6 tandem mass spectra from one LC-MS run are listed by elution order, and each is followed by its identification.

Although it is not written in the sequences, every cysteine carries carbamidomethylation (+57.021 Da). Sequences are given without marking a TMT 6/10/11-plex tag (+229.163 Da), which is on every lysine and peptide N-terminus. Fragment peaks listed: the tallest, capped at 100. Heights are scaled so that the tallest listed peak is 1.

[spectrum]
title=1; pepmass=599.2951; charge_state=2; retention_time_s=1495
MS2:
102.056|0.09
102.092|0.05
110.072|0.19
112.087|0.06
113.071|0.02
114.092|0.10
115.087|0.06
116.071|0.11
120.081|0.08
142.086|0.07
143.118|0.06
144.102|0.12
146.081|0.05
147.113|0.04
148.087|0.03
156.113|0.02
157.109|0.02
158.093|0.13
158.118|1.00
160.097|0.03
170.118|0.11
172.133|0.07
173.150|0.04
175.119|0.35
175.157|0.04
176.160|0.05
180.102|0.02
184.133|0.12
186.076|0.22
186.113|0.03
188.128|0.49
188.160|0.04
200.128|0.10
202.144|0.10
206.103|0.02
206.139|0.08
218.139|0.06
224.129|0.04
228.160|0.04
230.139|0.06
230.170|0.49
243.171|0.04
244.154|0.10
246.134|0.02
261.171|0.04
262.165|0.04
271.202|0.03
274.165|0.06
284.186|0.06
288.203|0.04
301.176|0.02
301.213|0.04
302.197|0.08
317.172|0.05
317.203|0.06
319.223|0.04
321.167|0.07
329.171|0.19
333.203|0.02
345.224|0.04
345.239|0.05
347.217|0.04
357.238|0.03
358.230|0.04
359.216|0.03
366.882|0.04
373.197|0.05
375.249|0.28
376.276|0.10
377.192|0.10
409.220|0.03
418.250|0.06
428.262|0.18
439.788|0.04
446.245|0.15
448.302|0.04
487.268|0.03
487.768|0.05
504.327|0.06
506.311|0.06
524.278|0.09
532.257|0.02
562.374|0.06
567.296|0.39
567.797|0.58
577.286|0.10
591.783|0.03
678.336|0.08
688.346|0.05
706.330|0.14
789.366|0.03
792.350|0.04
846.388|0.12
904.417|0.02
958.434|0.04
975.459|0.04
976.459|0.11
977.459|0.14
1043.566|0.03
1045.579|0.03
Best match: SEMEM[Oxidation]GLR
Chance of being right: 90%
Modifications: oxidation on M5
Error: +2.0 ppm
Matched intensity: 27%
Annotated peaks: imm. E 102.06, imm. R-NH3 112.09, y1-H2O 157.11, y1-NH3 158.09, y1 175.12, cleaved tag 230.17, y2 288.20, b1 317.20, y3 345.22, a2 418.25, y4-CH4SO 428.26, b2 446.25, precursor-CH4SO++ 567.30, b3 577.29, a4 678.34, y6-CH4SO 688.35, b4 706.33, b5-CH4SO 789.37, b6-CH4SO 846.39

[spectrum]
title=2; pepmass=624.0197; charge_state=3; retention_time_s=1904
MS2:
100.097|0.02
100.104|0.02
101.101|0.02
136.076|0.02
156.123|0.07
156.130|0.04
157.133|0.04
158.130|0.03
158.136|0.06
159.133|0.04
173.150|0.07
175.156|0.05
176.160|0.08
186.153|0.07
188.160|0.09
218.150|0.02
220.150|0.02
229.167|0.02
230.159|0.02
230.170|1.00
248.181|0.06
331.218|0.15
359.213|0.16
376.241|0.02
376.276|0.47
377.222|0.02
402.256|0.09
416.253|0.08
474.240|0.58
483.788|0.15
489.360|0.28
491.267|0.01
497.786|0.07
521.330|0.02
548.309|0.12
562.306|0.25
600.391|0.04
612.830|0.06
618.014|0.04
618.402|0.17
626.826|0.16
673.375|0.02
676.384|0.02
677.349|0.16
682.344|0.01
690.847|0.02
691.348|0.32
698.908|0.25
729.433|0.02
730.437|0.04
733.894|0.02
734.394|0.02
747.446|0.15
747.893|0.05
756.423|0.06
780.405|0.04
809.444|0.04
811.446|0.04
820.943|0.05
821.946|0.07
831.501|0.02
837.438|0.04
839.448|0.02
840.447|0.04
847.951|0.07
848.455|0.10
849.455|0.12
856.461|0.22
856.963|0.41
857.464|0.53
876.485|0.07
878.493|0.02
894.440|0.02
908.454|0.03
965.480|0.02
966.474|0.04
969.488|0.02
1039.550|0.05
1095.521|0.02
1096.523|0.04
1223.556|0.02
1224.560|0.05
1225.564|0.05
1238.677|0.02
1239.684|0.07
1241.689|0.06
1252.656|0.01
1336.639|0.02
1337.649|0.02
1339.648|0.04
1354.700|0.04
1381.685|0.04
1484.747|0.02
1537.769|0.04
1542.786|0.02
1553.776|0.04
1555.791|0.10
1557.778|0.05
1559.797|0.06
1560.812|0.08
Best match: EDKYEEEIK
Chance of being right: 99%
Modifications: only the fixed ones
Error: +1.7 ppm
Matched intensity: 51%
Annotated peaks: imm. Y 136.08, cleaved tag 230.17, a1 331.22, b1 359.21, y1 376.28, b3++ 416.25, b2 474.24, y2 489.36, b4++ 497.79, b5++ 562.31, y3-H2O 600.39, precursor-H2O+++ 618.01, y3 618.40, b6++ 626.83, b7-H2O++ 682.34, b7++ 691.35, y7++ 698.91, y4-H2O 729.43, y4 747.45, b8++ 747.89, y8++ 756.42, b3 831.50, y5 876.49, y6 1039.55, b6 1252.66, b7 1381.69

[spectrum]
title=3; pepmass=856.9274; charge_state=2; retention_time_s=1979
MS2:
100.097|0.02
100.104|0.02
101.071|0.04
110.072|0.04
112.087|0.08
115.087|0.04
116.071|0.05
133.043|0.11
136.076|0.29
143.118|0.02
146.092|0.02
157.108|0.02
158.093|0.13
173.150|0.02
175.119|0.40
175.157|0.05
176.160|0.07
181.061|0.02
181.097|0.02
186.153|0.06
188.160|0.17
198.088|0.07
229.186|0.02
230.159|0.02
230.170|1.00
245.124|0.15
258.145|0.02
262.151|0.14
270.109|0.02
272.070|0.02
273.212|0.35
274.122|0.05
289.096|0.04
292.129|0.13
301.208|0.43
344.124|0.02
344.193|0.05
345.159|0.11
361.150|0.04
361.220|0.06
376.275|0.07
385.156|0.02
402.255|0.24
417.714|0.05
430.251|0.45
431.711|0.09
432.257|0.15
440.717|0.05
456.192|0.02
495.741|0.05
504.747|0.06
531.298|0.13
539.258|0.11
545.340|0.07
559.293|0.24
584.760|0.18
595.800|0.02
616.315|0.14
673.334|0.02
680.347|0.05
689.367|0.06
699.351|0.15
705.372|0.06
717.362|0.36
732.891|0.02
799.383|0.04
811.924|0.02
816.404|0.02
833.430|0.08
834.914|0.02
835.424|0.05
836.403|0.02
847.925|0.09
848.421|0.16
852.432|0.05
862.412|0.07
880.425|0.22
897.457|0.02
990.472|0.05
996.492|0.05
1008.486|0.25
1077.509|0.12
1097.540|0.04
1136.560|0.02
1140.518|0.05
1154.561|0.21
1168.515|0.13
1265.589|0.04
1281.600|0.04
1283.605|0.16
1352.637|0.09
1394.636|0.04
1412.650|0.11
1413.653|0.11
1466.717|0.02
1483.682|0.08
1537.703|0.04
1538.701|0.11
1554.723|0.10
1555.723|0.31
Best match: AEEGTYQCIAVSR
Chance of being right: 99%
Modifications: only the fixed ones
Error: +0.0 ppm
Matched intensity: 75%
Annotated peaks: imm. Q 101.07, imm. R-NH3 112.09, imm. C(cam) 133.04, imm. Y 136.08, y1-H2O 157.11, y1-NH3 158.09, y1 175.12, cleaved tag 230.17, y2-NH3 245.12, int AVS 258.15, y2 262.15, a1 273.21, int CI 274.12, int QC 289.10, int YQ 292.13, b1 301.21, y3-NH3 344.19, int CIA 345.16, y3 361.22, a2 402.26, b2 430.25, y4 432.26, a3 531.30, y5 545.34, b3 559.29, b4 616.32, a5 689.37, b5-H2O 699.35, y6 705.37, b5 717.36, y7-NH3 816.40, y7 833.43, precursor-H2O++ 847.93, precursor-NH3++ 848.42, a6 852.43, b6-H2O 862.41, b6 880.43, b7-H2O 990.47, y8 996.49, b7 1008.49, y9 1097.54, y10-H2O 1136.56, a8 1140.52, y10 1154.56, b8 1168.52, y11-H2O 1265.59, b9 1281.60, y11 1283.61, b10 1352.64, y12-H2O 1394.64, y12 1412.65, y12 M+1 1413.65

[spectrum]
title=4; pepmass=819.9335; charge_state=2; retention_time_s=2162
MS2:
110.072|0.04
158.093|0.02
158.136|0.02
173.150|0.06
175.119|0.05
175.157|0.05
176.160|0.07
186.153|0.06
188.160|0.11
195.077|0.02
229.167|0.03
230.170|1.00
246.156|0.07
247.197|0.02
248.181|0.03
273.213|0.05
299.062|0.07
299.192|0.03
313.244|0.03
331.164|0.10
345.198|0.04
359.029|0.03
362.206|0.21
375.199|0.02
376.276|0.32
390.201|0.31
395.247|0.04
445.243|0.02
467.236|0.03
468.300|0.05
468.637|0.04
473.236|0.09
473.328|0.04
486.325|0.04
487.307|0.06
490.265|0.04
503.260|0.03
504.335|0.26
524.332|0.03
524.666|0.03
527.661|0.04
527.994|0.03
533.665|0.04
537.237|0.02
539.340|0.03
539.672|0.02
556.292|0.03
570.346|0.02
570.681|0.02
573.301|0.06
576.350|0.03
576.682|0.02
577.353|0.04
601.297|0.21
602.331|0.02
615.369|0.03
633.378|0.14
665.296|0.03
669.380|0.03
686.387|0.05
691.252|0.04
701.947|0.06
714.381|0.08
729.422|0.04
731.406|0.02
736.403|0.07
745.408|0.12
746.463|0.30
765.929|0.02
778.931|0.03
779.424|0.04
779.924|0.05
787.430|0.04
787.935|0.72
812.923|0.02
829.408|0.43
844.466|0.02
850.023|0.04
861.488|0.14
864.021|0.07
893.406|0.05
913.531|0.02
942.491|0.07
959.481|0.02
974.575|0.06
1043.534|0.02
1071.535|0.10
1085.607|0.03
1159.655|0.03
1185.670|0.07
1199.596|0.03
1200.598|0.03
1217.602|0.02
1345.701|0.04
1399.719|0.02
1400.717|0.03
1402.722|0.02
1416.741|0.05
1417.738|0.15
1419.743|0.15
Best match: CM[Oxidation]QLDLEQK
Chance of being right: 99%
Modifications: oxidation on M2
Error: +0.1 ppm
Matched intensity: 61%
Annotated peaks: cleaved tag 230.17, a1 362.21, y1 376.28, b1 390.20, b2-CH4SO 473.24, y2-H2O 486.33, y2-NH3 487.31, y2 504.34, b2 537.24, b3-CH4SO 601.30, y3-H2O 615.37, y3 633.38, b3 665.30, b4-CH4SO 714.38, y4 746.46, precursor-CH4SO++ 787.94, b5-CH4SO 829.41, y5-NH3 844.47, y5 861.49, b5 893.41, b6-CH4SO 942.49, y6 974.58, b7-CH4SO 1071.54, y7-NH3 1085.61, y8-CH4SO 1185.67, b8-CH4SO 1199.60, b8-CH4SO M+1 1200.60

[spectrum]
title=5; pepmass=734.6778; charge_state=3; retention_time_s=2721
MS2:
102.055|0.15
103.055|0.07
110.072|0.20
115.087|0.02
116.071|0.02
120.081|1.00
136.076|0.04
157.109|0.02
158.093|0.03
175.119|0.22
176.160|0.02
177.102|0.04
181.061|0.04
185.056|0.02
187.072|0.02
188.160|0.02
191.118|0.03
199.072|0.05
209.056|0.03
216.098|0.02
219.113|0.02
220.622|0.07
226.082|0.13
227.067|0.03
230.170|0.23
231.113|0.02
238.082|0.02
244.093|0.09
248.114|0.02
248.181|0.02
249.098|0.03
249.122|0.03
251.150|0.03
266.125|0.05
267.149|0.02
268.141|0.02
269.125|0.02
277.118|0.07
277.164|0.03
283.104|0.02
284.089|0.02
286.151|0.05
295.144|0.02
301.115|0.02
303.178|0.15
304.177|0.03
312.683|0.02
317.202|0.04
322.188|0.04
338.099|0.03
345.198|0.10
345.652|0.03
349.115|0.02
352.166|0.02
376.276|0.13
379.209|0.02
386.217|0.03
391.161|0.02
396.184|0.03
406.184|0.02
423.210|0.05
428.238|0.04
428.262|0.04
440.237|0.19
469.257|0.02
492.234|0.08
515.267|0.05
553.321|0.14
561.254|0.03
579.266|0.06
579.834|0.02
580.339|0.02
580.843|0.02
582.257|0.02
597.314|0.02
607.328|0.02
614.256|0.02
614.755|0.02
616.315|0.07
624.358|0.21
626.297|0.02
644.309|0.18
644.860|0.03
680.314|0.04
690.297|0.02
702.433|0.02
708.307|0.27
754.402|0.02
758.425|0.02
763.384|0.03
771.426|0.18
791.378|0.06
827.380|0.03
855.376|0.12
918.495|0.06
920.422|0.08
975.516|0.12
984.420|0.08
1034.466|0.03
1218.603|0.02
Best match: DM[Oxidation]SEFENEGFFALHQR
Chance of being right: 99%
Modifications: oxidation on M2
Error: +3.0 ppm
Matched intensity: 80%
Annotated peaks: imm. E 102.06, imm. H 110.07, imm. F 120.08, y1-H2O 157.11, y1-NH3 158.09, y1 175.12, int EG 187.07, int FA-CO 191.12, int EN-CO 216.10, int FA 219.11, y3++ 220.62, int EN-H2O 226.08, cleaved tag 230.17, int EN 244.09, int EF-CO 249.12, int LH 251.15, int HQ 266.13, int FF-CO 267.15, int EF 277.12, y4++ 277.16, int NEG-H2O 283.10, y2-NH3 286.15, int FF 295.14, int NEG 301.12, y2 303.18, y5++ 312.68, a1 317.20, int ALH 322.19, b1 345.20, int GFF 352.17, int LHQ 379.21, y6++ 386.22, int FEN 391.16, y3-NH3 423.21, y3 440.24, int FALH 469.26, b2 492.23, b3-CH4SO 515.27, y4 553.32, b3-H2O 561.25, b3 579.27, y5-NH3 607.33, y5 624.36, b4-CH4SO 644.31, a4 680.31, b4-H2O 690.30, b4 708.31, y6-NH3 754.40, y6 771.43, b5-CH4SO 791.38, a5 827.38, b5 855.38, y7 918.50, b6-CH4SO 920.42, y8 975.52, b6 984.42, b7-CH4SO 1034.47, y10 1218.60

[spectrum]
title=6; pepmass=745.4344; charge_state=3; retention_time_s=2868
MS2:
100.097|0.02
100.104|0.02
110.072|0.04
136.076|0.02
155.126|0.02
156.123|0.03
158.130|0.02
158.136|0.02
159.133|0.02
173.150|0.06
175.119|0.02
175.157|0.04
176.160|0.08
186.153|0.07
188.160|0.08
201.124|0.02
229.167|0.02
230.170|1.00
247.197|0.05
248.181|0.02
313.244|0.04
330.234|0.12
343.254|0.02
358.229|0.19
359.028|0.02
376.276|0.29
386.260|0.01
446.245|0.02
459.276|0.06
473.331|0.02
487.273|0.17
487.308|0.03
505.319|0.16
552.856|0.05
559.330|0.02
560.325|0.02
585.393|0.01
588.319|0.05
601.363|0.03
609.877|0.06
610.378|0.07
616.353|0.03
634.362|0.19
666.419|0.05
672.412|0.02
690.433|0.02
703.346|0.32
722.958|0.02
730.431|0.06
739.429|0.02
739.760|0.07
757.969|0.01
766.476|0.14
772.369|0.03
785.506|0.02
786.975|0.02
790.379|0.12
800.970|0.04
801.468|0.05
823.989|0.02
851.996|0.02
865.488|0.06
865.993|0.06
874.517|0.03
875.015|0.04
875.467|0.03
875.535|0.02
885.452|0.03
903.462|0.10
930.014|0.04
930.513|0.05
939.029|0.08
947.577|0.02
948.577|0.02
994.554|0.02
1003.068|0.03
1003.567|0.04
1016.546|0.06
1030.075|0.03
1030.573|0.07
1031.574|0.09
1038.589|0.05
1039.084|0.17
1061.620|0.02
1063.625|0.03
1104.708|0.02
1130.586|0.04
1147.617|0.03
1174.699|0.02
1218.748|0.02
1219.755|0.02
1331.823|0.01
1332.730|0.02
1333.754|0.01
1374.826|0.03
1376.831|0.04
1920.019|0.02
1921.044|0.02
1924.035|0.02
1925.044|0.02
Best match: QETDSLLNKIEEK
Chance of being right: 99%
Modifications: only the fixed ones
Error: +1.8 ppm
Matched intensity: 70%
Annotated peaks: int SL 201.12, cleaved tag 230.17, a1 330.23, b1 358.23, y1 376.28, a2 459.28, b2 487.27, y2-H2O 487.31, y2 505.32, y5++ 552.86, a3 560.33, int LNK 585.39, b3 588.32, y6-NH3++ 601.36, y6++ 609.88, y6++ M+1 610.38, y3-H2O 616.35, y3 634.36, y7++ 666.42, b4 703.35, y8++ 722.96, precursor-H2O+++ 739.43, precursor-NH3+++ 739.76, y9-NH3++ 757.97, y9++ 766.48, b5-H2O 772.37, b5 790.38, b10++ 800.97, b10++ M+1 801.47, y10++ 823.99, b11++ 865.49, b11++ M+1 865.99, y11++ 874.52, y11++ M+1 875.02, a6 875.47, b6-H2O 885.45, b6 903.46, b12++ 930.01, b12++ M+1 930.51, y12++ 939.03, b7 1016.55, y5 1104.71, b8 1130.59, y6 1218.75, y6 M+1 1219.76, y7 1331.82

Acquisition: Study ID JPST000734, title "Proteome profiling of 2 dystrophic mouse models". The biological source of the sample is Mus musculus. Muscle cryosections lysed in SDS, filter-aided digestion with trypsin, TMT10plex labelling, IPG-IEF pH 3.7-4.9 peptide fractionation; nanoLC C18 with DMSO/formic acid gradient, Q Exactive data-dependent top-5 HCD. Conditions of this sample: strain: C57BL/6 background; material: tibialis anterior muscle; health: mixed: healthy and Duchenne muscular dystrophy models; multiplexed genotypes: wild type, mdx, mdx52 (3 mice each); fraction: IEF fraction 45. Enzymatic digestion was performed using trypsin. Acquired on Q Exactive with HCD.